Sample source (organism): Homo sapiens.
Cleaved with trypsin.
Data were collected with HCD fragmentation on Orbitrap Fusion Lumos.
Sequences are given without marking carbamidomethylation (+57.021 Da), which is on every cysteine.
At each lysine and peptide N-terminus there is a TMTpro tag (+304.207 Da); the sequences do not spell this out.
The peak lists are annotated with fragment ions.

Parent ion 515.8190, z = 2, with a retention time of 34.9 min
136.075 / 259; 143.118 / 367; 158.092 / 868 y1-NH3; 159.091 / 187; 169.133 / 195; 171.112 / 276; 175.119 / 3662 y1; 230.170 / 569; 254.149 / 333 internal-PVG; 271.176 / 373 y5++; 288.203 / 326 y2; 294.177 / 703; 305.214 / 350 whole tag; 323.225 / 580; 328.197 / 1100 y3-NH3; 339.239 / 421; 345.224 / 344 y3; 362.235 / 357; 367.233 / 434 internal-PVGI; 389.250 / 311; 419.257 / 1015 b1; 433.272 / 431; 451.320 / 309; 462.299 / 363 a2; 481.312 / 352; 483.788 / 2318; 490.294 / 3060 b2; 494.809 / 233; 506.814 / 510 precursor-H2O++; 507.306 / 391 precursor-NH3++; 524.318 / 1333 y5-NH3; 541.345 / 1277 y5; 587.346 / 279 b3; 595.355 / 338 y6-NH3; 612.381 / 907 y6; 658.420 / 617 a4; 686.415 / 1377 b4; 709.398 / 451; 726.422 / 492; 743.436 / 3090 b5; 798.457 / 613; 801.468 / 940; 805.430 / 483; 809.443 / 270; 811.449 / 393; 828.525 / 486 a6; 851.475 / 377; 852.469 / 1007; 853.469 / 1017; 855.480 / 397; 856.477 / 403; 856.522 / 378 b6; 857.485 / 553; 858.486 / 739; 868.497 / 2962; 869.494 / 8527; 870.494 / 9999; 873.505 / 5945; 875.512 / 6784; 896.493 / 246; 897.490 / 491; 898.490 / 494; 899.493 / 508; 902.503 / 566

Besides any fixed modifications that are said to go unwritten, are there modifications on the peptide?
Modifications to report: none.

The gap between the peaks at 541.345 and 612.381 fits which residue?
Peak-to-peak difference 71.036; matches alanine (A), residue mass 71.037.

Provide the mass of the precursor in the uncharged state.
1029.623 Da, where the mass equals 2 times (m/z − 1.00728).

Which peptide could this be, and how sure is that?
#1 NAPVGIR (prob. 99%)